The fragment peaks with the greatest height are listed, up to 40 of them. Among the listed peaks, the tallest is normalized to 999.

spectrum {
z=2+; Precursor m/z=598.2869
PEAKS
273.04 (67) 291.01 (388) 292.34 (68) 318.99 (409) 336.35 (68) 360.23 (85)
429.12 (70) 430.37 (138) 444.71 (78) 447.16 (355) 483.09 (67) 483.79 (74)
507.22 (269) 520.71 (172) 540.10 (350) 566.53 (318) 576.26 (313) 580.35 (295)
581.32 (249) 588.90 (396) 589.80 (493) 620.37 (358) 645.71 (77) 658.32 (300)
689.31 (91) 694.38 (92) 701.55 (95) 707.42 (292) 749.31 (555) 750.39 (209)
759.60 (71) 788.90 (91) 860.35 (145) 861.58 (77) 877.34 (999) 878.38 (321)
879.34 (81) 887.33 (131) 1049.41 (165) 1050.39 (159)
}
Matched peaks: 360.23 = y3, 507.22 = y4, 620.37 = y5, 749.31 = y6, 877.34 = y7, 520.71 = y8^2, 318.99 = b2, 447.16 = b3, 576.26 = b4, 689.31 = b5, 1049.41 = b8, 860.35 = y7-NH3, 430.37 = y7-H2O^2, 429.12 = b3-H2O, 291.01 = a2, 588.90 = parent-H2O^2, 750.39 = y6 isotope, 878.38 = y7 isotope
Candidate sequences:
- (+26.02)-EYQELM(+15.99)NVK (confidence 0.90)
Modified residues: an acetaldehyde adduct on the N-terminus and oxidation on M6
Explained intensity: 60%
Observed mass: 1194.559 Da

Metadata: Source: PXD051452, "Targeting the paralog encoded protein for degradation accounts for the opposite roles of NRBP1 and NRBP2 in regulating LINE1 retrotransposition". Origin (species): Homo sapiens. The sample: strain: MCF-7; material: cells; extract: immunoprecipitate, in-gel trypsin digest. The digest was prepared with trypsin. The fragment scans are low resolution (about ±0.5 m/z).